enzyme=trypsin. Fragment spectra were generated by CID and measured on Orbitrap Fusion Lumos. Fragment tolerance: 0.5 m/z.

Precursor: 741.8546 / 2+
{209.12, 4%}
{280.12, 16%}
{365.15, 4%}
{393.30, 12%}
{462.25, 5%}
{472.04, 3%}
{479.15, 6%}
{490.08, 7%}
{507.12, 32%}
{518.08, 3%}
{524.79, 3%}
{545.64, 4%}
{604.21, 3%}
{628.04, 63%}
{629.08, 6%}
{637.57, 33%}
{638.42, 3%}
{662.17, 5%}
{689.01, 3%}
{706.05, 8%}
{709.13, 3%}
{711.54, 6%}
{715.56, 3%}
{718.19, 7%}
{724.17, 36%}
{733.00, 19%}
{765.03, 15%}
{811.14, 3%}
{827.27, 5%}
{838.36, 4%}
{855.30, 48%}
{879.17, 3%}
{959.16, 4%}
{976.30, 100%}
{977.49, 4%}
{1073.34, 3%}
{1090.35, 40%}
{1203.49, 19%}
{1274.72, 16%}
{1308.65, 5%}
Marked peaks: 628.04 [y4], 765.03 [y5], 879.17 [y6], 976.30 [y7], 1090.35 [y8], 545.64 [y8²⁺], 1203.49 [y9], 1274.72 [y10], 637.57 [y10²⁺], 706.05 [y11²⁺], 209.12 [b2], 280.12 [b3], 393.30 [b4], 507.12 [b5], 604.21 [b6], 718.19 [b7], 855.30 [b8], 1308.65 [b11], 959.16 [y7-NH3], 1073.34 [y8-NH3], 490.08 [b5-NH3], 838.36 [b8-NH3], 365.15 [a4], 479.15 [a5], 827.27 [a8], 733.00 [precursor-H2O²⁺], 629.08 [y4 13C], 977.49 [y7 13C]
ID: AHALNPNHPC[Nethylmaleimide]QR (0.99)
Modifications: N-ethylmaleimide on C10
Calculated mass: 1481.6946 Da
Error: +0.0 ppm
Cleavages seen: 9 of 11
Observed mass: 1481.695 Da